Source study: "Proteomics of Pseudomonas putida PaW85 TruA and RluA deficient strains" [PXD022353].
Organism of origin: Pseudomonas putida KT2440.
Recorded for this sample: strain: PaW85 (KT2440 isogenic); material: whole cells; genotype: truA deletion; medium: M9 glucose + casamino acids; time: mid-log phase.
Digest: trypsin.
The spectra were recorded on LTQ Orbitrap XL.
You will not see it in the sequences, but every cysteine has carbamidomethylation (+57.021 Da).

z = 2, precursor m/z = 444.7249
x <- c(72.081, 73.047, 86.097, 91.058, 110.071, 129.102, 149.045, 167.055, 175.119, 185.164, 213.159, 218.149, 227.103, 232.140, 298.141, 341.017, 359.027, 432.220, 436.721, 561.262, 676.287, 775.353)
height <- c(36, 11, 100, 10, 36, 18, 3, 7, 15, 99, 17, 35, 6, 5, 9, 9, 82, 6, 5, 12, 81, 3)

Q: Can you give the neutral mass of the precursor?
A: From (m/z − 1.00728) × 2 we get 887.435 Da.

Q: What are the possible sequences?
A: {"LVDEAEGR": 0.99}

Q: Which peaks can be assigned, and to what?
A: immonium V = 72.081, immonium L/I = 86.097, y_1 = 175.119, a_2 = 185.164, b_2 = 213.159, y_2 = 232.140, y_4 = 432.220, y_5 = 561.262, y_6 = 676.287, y_7 = 775.353